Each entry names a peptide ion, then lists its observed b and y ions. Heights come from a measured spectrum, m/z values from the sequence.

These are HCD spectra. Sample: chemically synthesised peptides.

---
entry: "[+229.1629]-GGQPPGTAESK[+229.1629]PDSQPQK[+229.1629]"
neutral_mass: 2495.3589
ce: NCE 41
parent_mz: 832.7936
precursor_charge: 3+
peak_list:
- [287.192, 7, "b1"]
- [344.213, 32, "b2"]
- [376.276, 33, "y1"]
- [472.272, 100, "b3"]
- [504.334, 7, "y2"]
- [569.324, 10, "b4"]
- [601.387, 78, "y3"]
- [723.399, 5, "b6"]
- [729.446, 4, "y4"]
- [734.912, 9, "b11²⁺"]
- [736.927, 5, "y9²⁺"]
- [816.478, 23, "y5"]
- [824.446, 5, "b7"]
- [840.951, 21, "b13²⁺"]
- [895.484, 5, "b8"]
- [964.528, 6, "y14²⁺"]
- [1013.055, 8, "y15²⁺"]
- [1024.526, 6, "b9"]
- [1028.557, 24, "y7"]

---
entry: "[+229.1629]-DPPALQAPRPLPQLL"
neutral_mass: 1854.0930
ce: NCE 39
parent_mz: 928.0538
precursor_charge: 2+
peak_list:
- [345.197, 100, "b1"]
- [442.250, 7, "b2"]
- [470.297, 11, "y4"]
- [539.303, 1, "b3"]
- [588.340, 2, "b9²⁺"]
- [610.340, 8, "b4"]
- [680.434, 3, "y6"]
- [723.424, 5, "b5"]
- [755.959, 6, "y14²⁺"]
- [805.964, 1, "b13²⁺"]
- [851.482, 6, "b6"]
- [922.520, 5, "b7"]
- [933.588, 8, "y8"]
- [1004.625, 6, "y9"]
- [1132.684, 4, "y10"]
- [1245.768, 3, "y11"]
- [1316.805, 3, "y12"]
- [1413.858, 7, "y13"]
- [1510.910, 37, "y14"]

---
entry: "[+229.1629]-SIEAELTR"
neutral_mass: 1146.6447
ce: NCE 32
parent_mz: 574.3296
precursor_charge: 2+
peak_list:
- [175.119, 58, "y1"]
- [276.167, 4, "y2"]
- [317.202, 16, "b1"]
- [389.251, 30, "y3"]
- [430.286, 10, "b2"]
- [518.293, 2, "y4"]
- [559.329, 43, "b3"]
- [589.330, 31, "y5"]
- [630.366, 31, "b4"]
- [718.373, 14, "y6"]
- [759.409, 100, "b5"]
- [831.457, 17, "y7"]
- [872.493, 36, "b6"]
- [973.540, 28, "b7"]

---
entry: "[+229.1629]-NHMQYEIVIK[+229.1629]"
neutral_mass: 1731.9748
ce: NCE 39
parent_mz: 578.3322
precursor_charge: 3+
peak_list:
- [241.140, 14, "b2²⁺"]
- [306.660, 16, "b3²⁺"]
- [344.213, 15, "b1"]
- [370.689, 100, "b4²⁺"]
- [376.276, 68, "y1"]
- [452.221, 31, "b5²⁺"]
- [481.272, 65, "b2"]
- [489.360, 82, "y2"]
- [516.742, 49, "b6²⁺"]
- [573.284, 4, "b7²⁺"]
- [588.428, 57, "y3"]
- [612.313, 40, "b3"]
- [701.512, 25, "y4"]
- [740.371, 20, "b4"]
- [830.555, 10, "y5"]
- [903.434, 6, "b5"]
- [993.618, 6, "y6"]
- [1032.477, 10, "b6"]

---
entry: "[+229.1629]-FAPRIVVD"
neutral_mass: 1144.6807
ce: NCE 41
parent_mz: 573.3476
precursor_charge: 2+
peak_list:
- [134.045, 3, "y1"]
- [233.113, 16, "y2"]
- [351.218, 80, "b4²⁺"]
- [377.239, 36, "b1"]
- [407.760, 14, "b5²⁺"]
- [448.276, 100, "b2"]
- [457.295, 30, "b6²⁺"]
- [506.829, 14, "b7²⁺"]
- [545.328, 5, "b3"]
- [698.420, 25, "y6"]
- [913.582, 8, "b6"]

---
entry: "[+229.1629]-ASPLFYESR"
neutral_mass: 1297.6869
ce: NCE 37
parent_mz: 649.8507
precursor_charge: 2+
peak_list:
- [175.119, 45, "y1"]
- [262.151, 100, "y2"]
- [301.207, 43, "b1"]
- [388.239, 52, "b2"]
- [391.194, 5, "y3"]
- [485.292, 3, "b3"]
- [554.257, 9, "y4"]
- [598.376, 66, "b4"]
- [701.325, 10, "y5"]
- [745.445, 66, "b5"]
- [814.409, 4, "y6"]
- [908.508, 18, "b6"]
- [911.462, 29, "y7"]
- [998.494, 24, "y8"]
- [1037.551, 17, "b7"]

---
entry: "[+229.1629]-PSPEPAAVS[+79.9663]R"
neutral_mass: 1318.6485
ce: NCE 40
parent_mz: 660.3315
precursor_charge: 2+
peak_list:
- [175.119, 56, "y1"]
- [414.255, 63, "b2"]
- [640.350, 100, "b4"]
- [808.440, 91, "b6"]
- [879.477, 36, "b7"]

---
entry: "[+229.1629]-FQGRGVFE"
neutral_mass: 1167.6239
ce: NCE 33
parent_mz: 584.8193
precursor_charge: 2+
peak_list:
- [148.060, 22, "y1"]
- [295.129, 85, "y2"]
- [304.164, 3, "y5²⁺"]
- [359.714, 51, "b4²⁺"]
- [377.239, 31, "b1"]
- [388.224, 13, "b5²⁺"]
- [437.758, 32, "b6²⁺"]
- [451.219, 3, "y4"]
- [505.297, 19, "b2"]
- [511.293, 100, "b7²⁺"]
- [664.341, 15, "y6"]
- [718.420, 3, "b4"]
- [792.400, 21, "y7"]
- [874.510, 7, "b6"]

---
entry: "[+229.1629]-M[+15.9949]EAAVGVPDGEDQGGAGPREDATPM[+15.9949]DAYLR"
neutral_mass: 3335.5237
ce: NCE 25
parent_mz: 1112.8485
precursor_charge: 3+
peak_list:
- [522.303, 50, "y4"]
- [747.391, 10, "b5"]
- [903.481, 20, "b7"]
- [960.947, 90, "y18²⁺"]
- [1018.461, 10, "y19²⁺"]
- [1053.503, 30, "y9"]
- [1111.493, 100, "y21²⁺"]
- [1115.560, 50, "b9"]
- [1142.521, 60, "b21²⁺"]
- [1217.532, 30, "y23²⁺"]
- [1295.577, 20, "y25²⁺"]
- [1408.121, 50, "b26²⁺"]
- [1416.651, 40, "b12"]

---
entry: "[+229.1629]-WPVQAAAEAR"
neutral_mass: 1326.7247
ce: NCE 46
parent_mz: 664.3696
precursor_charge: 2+
peak_list:
- [175.119, 94, "y1"]
- [246.156, 100, "y2"]
- [375.199, 5, "y3"]
- [416.250, 60, "b1"]
- [446.236, 9, "y4"]
- [513.302, 6, "b2"]
- [517.273, 12, "y5"]
- [588.310, 14, "y6"]
- [612.371, 39, "b3"]
- [716.369, 13, "y7"]
- [740.429, 24, "b4"]
- [811.466, 12, "b5"]
- [815.437, 9, "y8"]
- [882.503, 6, "b6"]
- [912.490, 51, "y9"]
- [953.541, 2, "b7"]